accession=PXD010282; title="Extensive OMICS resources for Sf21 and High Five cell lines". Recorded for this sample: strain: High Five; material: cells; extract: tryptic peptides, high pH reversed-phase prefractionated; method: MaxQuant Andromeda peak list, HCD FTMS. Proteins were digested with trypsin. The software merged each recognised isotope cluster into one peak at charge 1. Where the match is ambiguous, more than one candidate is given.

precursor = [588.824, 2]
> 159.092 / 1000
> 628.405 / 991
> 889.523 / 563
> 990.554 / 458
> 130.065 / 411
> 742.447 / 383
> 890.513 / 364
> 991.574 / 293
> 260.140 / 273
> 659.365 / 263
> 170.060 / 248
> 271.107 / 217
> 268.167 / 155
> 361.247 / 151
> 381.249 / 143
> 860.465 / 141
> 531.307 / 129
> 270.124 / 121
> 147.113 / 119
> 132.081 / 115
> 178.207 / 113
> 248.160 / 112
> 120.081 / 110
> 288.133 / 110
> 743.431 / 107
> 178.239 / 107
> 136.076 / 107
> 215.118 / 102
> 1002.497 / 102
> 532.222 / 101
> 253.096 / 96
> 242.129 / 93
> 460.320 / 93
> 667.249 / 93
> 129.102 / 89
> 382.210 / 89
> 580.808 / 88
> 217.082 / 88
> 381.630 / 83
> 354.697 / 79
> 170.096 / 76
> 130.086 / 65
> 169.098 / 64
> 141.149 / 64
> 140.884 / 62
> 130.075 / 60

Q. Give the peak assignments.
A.
* 147.113 = y1
* 248.160 = y2
* 361.247 = y3
* 460.320 = y4
* 628.405 = y6
* 742.447 = y7
* 889.523 = y8
* 990.554 = y9
* 288.133 = b2
* 129.102 = y1-18
* 130.086 = y1-17
* 270.124 = b2-18
* 532.222 = b4-17
* 260.140 = a2
* 169.098 = int. PA
* 268.167 = int. PAV
* 381.249 = int. PAVL
* 382.210 = int. NPAV
* 120.081 = Imm-F
* 159.092 = Imm-W

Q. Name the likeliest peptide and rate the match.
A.
1) WTFNPAVLTK 99%

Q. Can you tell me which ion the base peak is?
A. m/z 159.092 represents Imm-W, namely the immonium ion of tryptophan.

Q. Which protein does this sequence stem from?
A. RING-type E3 ubiquitin transferase (LOC118273528, A0A9R0DM45, Spodoptera frugiperda), residues 313 to 322; it is shared, with other genes numbering 2.